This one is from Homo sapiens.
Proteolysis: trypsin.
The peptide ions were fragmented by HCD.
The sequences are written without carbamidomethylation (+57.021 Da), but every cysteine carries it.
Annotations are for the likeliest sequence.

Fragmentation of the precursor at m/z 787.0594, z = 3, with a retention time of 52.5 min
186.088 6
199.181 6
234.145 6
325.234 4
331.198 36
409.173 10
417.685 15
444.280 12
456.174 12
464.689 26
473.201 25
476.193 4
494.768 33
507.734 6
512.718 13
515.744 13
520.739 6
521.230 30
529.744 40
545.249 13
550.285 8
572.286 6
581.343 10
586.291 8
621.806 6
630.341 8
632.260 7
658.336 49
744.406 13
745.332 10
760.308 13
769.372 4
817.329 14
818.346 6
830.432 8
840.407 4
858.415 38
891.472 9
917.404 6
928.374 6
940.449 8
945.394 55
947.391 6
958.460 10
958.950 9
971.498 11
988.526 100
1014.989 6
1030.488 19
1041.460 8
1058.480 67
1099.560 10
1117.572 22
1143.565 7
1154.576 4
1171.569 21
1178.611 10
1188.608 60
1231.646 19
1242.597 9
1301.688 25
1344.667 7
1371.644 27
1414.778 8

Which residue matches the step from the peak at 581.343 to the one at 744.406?
With a residue mass of 163.063, tyrosine (Y) matches the gap of 163.063.

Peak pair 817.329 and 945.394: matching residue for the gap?
It works out to 128.065, which fits glutamine (Q) (residue mass 128.059).

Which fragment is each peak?
y2 at 234.15, y3 at 331.20, y4 at 444.28, y5 at 581.34, y6 at 744.41, y7 at 891.47, y8 at 988.53, y8++ at 494.77, y9 at 1117.57, y10 at 1188.61, y11 at 1301.69, y12 at 1414.78, b5 at 632.26, b6 at 760.31, b7 at 817.33, b7++ at 409.17, b8 at 945.39, b8++ at 473.20, b9 at 1058.48, b9++ at 529.74, b10 at 1171.57, b10++ at 586.29, b11 at 1242.60, b11++ at 621.81, b12 at 1371.64, b16++ at 958.46, b17++ at 1014.99, y8-NH3 at 971.50, y9-H2O at 1099.56, y9-H2O++ at 550.29, b8-NH3 at 928.37, b8-NH3++ at 464.69, b9-NH3 at 1041.46, b9-H2O++ at 520.74, b9-NH3++ at 521.23, a8 at 917.40, a9 at 1030.49, a10 at 1143.57, int. QG at 186.09, int. PFYH at 545.25, int. PFYHL at 658.34

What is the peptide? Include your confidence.
1. SCRNNQGQLIAEPFYHLPSK | very strong

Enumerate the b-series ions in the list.
b5, b6, b7, b8, b9, b10, b11, b12, b16 and b17.

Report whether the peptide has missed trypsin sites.
1 (after R3).